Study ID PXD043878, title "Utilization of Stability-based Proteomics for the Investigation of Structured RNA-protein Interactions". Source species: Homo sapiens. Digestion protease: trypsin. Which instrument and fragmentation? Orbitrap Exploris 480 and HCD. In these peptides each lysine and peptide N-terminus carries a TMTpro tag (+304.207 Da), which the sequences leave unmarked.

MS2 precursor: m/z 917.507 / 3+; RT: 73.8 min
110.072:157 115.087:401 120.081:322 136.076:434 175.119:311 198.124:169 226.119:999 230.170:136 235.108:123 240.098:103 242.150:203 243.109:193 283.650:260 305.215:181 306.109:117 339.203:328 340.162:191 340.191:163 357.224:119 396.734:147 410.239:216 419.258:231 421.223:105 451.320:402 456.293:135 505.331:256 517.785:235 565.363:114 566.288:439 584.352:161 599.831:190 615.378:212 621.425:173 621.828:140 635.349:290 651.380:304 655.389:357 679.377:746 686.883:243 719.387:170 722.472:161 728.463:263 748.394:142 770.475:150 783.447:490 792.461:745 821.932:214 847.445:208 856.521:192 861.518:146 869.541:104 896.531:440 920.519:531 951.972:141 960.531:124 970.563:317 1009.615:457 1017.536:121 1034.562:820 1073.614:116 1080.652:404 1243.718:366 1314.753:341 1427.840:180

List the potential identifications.
NM[Oxidation]LLQNPQLAYALLQAQVVM[Oxidation]R (0.99)

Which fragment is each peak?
[(136.076, "Y immonium"), (175.119, "y1"), (305.215, "cleaved tag"), (339.203, "internal-PQL"), (340.162, "internal-QNP"), (357.224, "y3-CH4SO"), (410.239, "internal-PQLA"), (419.258, "b1"), (421.223, "y3"), (456.293, "y4-CH4SO"), (566.288, "b2"), (584.352, "y5-CH4SO"), (615.378, "b3-CH4SO"), (651.380, "a3"), (655.389, "y6-CH4SO"), (679.377, "b3"), (719.387, "y6"), (728.463, "b4-CH4SO"), (783.447, "y7-CH4SO"), (792.461, "b4"), (847.445, "y7"), (856.521, "b5-CH4SO"), (896.531, "y8-CH4SO"), (920.519, "b5"), (960.531, "y8"), (970.563, "b6-CH4SO"), (1009.615, "y9-CH4SO"), (1017.536, "b6-NH3"), (1034.562, "b6"), (1073.614, "y9"), (1080.652, "y10-CH4SO"), (1243.718, "y11-CH4SO"), (1314.753, "y12-CH4SO"), (1427.840, "y13-CH4SO")]